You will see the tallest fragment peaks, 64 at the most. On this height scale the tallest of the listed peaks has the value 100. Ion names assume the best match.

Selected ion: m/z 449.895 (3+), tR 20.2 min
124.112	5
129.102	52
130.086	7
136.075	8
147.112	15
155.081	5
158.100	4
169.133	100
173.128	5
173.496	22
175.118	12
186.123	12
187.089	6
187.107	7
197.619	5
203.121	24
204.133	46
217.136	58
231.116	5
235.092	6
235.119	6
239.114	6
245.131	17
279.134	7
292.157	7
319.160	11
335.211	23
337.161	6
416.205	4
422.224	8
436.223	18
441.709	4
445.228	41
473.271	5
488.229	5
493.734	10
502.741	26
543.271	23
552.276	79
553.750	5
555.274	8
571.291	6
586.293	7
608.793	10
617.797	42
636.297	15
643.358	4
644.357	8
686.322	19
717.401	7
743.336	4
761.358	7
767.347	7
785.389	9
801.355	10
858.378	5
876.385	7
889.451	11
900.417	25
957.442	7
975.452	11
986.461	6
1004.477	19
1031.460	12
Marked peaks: 147.112 [y1] | 204.133 [y2] | 319.160 [y3] | 717.401 [y6] | 889.451 [y8] | 445.228 [y8 2+] | 1004.477 [y9] | 502.741 [y9 2+] | 552.276 [y10 2+] | 617.797 [y11 2+] | 245.131 [b2] | 129.102 [y1-H2O] | 130.086 [y1-NH3] | 186.123 [y2-H2O] | 187.107 [y2-NH3] | 436.223 [y8-H2O 2+] | 986.461 [y9-H2O] | 493.734 [y9-H2O 2+] | 543.271 [y10-H2O 2+] | 608.793 [y11-H2O 2+] | 217.136 [a2] | 203.121 [int MV-CO] | 231.116 [int MV]
ID: LMVDGDRNKDGK (99%)
Mods: none | Calculated monoisotopic mass: 1346.6612 Da | From protein: Plastin-3 (Pls3, Q99K51) | Protein's organism: Mus musculus | Neutral mass: 1346.663 Da

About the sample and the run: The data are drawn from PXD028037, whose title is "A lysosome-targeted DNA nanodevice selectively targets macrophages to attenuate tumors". Sample from Mus musculus. enzyme=trypsin. Instrument used: Orbitrap Fusion Lumos. Fragmentation used: HCD.